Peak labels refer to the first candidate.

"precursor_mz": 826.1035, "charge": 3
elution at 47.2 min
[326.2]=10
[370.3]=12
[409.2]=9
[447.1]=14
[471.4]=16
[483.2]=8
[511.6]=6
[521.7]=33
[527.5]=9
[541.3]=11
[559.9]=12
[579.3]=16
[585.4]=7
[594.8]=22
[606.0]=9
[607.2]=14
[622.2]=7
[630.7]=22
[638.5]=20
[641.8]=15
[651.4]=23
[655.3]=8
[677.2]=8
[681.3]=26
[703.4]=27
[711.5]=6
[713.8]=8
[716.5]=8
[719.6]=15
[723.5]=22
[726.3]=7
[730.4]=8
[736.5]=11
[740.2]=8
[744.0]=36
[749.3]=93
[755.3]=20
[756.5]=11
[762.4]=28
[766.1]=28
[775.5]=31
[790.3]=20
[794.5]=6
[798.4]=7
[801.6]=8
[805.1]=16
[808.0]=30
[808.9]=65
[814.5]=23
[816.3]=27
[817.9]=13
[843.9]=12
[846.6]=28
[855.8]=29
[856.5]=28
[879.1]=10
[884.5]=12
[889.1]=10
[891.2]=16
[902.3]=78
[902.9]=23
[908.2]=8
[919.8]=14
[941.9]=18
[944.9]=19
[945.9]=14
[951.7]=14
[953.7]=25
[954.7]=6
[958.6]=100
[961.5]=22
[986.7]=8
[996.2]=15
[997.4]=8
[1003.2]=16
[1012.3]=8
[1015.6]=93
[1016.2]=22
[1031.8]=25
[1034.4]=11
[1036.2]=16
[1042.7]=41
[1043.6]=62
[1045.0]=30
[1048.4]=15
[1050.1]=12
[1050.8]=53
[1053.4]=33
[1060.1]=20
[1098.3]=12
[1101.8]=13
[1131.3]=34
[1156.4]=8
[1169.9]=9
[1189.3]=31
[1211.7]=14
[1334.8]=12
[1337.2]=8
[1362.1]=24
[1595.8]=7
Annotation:
b(3)	326.2
y(4)	447.1
b(6)	638.5
y(6)-H2O	655.3
b(14)²⁺	766.1
y(15)²⁺	798.4
y(16)²⁺	855.8
b(17)²⁺	902.3
y(17)²⁺	919.8
b(19)²⁺	1015.6
b(20)²⁺	1050.8
b(11)	1211.7
y(15)	1595.8
Hits:
  IVLAQLQDMQAGDFSDALIAQTK | probable, 90%
Elemental formula: C108H178N28O36S
Theoretical neutral mass: 2475.2679 Da
Mass error: +8.4 ppm
Intensity explained: 18%
From protein: Putative Zn-dependent peptidase (C8U37_10732, A0A2T5ILG3)
Position in protein: 329-351
Residues the ladder does not order: I1-L3, A4-L6, M9-A11, G12-F14, S15-A17, Q21-K23

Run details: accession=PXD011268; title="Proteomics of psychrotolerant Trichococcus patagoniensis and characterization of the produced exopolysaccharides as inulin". Taxonomy: Trichococcus patagoniensis. Experimental condition: strain: DSM 18806T; material: cells; treatment: growth at 0 °C; extract: French press lysate, in-gel tryptic digest; fraction: gel slice c. Cleavage enzyme: trypsin. Instrument used: LTQ Orbitrap. Fragmentation used: CID. The fragment scans are low resolution (about ±0.5 m/z).